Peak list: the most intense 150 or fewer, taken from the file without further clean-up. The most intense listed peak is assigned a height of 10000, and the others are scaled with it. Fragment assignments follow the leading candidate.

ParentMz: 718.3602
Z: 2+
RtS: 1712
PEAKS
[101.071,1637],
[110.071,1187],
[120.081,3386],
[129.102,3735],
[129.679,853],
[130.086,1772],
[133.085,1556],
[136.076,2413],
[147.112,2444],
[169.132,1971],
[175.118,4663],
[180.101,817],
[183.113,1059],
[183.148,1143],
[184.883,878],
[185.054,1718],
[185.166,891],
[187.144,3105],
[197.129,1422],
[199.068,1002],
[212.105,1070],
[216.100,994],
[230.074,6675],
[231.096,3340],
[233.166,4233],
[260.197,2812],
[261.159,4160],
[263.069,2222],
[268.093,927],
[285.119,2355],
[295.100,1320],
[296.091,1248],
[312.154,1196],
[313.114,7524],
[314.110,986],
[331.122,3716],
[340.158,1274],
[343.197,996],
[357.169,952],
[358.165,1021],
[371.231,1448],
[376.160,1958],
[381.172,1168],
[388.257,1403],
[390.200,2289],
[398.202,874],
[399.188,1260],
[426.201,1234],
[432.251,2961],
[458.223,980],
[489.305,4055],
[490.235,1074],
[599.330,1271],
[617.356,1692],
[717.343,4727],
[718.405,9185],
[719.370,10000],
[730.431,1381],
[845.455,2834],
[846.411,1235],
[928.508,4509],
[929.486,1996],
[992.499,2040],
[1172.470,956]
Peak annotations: 147.11 -> y1 +K, 260.20 -> y2 +L, 388.26 -> y3 +Q, 489.31 -> y4 +T, 617.36 -> y5 +Q, 730.43 -> y6 +L, 845.46 -> y7 +D, 992.50 -> y8 +M(ox), 230.07 -> b2 +DN, 331.12 -> b3 +T, 129.10 -> y1-H2O, 130.09 -> y1-NH3, 371.23 -> y3-NH3, 928.51 -> y8-CH4SO, 313.11 -> b3-H2O, 426.20 -> b4-H2O, 343.20 -> int LQT, 458.22 -> int DLQT, 101.07 -> Q immonium
Leading candidate: DNTIM(ox)DLQTQLK
Assignment confidence: 0.99
Elemental formula: C59H102N16O23S | Mass error: +2.4 ppm | Explained intensity: 35% | Bond coverage: 10 of 11 | Order taken from the database: D1-N2

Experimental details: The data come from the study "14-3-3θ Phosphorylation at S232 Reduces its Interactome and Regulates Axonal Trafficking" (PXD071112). This one is from Mus musculus. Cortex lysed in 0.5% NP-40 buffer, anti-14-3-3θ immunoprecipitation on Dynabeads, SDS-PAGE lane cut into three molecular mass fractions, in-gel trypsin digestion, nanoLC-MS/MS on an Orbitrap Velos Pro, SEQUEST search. The protease used was trypsin. Acquisition: HCD on LTQ Orbitrap Velos.